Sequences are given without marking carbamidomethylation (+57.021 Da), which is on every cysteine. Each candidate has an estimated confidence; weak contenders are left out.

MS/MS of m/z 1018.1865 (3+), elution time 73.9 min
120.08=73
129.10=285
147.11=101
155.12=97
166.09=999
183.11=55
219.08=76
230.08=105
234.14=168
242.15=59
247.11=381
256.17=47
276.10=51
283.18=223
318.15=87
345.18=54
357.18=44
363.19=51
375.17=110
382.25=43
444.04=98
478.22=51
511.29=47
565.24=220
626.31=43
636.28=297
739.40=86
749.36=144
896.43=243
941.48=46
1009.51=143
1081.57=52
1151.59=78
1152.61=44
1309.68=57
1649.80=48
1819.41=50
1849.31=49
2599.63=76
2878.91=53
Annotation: 120.08 -> Imm-F, 129.10 -> y1-H2O, 147.11 -> y1, 183.11 -> b2-CH4SO, 219.08 -> internal-M(+15.99)A, 234.14 -> y2, 242.15 -> internal-AGL, 247.11 -> b2, 256.17 -> internal-AAL, 283.18 -> internal-PGK, 318.15 -> b3, 345.18 -> y3-H2O, 357.18 -> internal-AGLD, 363.19 -> y3, 375.17 -> b4, 382.25 -> internal-PGKV, 478.22 -> y4, 511.29 -> internal-PGKVE, 565.24 -> y5, 626.31 -> b7-CH4SO, 636.28 -> y6, 749.36 -> y7, 896.43 -> y8, 1009.51 -> y9, 1151.59 -> y11, 1152.61 -> b23 2+, 1309.68 -> y13, 1649.80 -> y16-NH3
Peptide: VM(+15.99)AGLDSTITPGKVEDISAAALFLASDESK (probable, 90%)
PTMs: oxidation on M2 | Precursor error: +1.8 ppm | Explained intensity: 65% | Cleavages seen: 14 of 29 | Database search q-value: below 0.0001 | Residues the ladder does not order: V1-M2, L5-I17, S18-A19

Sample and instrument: The sample: material: cell pellet. Digested with trypsin. Run on Q Exactive.